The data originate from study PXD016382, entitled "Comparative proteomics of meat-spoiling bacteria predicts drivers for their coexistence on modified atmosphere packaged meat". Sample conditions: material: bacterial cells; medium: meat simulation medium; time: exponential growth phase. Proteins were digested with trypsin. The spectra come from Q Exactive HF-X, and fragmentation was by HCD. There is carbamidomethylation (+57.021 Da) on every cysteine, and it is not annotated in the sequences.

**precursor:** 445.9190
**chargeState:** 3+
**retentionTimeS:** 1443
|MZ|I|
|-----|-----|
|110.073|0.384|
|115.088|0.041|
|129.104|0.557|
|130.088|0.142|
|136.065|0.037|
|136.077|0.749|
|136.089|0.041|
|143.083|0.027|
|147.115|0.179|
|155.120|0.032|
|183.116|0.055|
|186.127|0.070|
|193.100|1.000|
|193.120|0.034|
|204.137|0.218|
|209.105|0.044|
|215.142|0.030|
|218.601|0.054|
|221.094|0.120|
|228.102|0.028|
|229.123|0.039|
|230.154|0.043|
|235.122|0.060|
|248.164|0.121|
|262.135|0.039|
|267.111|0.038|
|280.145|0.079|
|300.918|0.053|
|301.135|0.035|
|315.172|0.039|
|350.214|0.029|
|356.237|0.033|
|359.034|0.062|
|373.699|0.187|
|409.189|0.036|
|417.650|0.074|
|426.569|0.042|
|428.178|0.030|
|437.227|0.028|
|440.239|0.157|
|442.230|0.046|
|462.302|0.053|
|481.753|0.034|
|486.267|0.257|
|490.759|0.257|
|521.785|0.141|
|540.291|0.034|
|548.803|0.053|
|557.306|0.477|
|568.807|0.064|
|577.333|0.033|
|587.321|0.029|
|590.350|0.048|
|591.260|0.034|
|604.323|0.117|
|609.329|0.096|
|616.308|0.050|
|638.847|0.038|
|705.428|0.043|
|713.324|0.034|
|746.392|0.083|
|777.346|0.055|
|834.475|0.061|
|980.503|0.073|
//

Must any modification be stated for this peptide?
No reportable modification.

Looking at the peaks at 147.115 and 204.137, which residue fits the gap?
A residue mass of 57.021, that of glycine (G), matches the observed gap of 57.022.

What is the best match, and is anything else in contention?
1. KAGVPHHYLEGK (99%)

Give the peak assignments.
imm H 110.073
y1-H2O 129.104
y1-NH3 130.088
imm Y 136.077
y1 147.115
b2-NH3 183.116
y2-H2O 186.127
y2 204.137
internal PH 235.122
internal HY 301.135
y3-H2O 315.172
b4 356.237
y6^2+ 373.699
b8-NH3^2+ 437.227
precursor-NH3^3+ 440.239
y7^2+ 442.230
y8-H2O^2+ 481.753
y8^2+ 490.759
y9^2+ 540.291
y10^2+ 568.807
b6 590.350
y11^2+ 604.323
y5 609.329
y6 746.392
y8 980.503